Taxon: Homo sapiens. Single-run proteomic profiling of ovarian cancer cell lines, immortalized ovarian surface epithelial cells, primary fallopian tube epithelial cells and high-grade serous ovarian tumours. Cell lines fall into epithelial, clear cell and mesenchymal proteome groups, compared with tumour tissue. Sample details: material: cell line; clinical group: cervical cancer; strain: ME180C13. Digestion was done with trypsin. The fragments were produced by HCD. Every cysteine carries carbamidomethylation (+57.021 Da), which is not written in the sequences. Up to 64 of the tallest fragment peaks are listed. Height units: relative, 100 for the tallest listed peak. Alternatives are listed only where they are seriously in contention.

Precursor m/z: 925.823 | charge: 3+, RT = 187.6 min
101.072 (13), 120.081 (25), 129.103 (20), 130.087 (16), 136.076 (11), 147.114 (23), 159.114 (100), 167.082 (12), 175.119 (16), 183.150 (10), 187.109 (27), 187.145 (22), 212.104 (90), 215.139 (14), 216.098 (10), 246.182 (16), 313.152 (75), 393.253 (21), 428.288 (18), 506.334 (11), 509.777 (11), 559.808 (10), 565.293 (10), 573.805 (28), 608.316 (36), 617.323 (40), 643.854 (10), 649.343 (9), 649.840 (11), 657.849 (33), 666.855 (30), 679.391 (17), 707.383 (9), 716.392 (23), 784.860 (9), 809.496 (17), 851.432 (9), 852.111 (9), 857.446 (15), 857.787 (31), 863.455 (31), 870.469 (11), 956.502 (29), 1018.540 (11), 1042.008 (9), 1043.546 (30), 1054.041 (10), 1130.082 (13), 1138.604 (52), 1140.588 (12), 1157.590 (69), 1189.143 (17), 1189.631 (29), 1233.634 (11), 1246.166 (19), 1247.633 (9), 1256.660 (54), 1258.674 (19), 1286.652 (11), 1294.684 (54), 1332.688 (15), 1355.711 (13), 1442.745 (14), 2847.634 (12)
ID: SVPNTPLRPNQQSVVNSSFSELFVK selected as M+1 (90%)
Mods: none; Elemental formula: C123H196N34O39; Measured neutral mass: 2774.447 Da (M+1 peak); Stretches of unproven order: S1-V2, P6-Q12, S18-E21
Peak assignments:
m/z 159.114: a2
m/z 212.104: PN internal
m/z 313.152: PNT internal
m/z 1157.590: y10
m/z 1256.660: y11
m/z 1294.684: y23++
m/z 1138.604: y20++
m/z 657.849: b12-H2O++
m/z 863.455: y23+++
m/z 666.855: b12++
m/z 1043.546: y9
m/z 956.502: y8
m/z 187.109: b2
m/z 120.081: Imm-F
m/z 147.114: y1
m/z 393.253: y3
m/z 129.103: y1-H2O
m/z 1246.166: y22++
m/z 679.391: PNTPLR internal
m/z 1189.143: y21++
m/z 246.182: y2
m/z 130.087: y1-NH3
m/z 857.446: b16-H2O++
m/z 1332.688: b12
m/z 1442.745: y13
m/z 101.072: Imm-Q
m/z 1355.711: y12
m/z 1130.082: y20-NH3++
m/z 506.334: y4
m/z 216.098: NT internal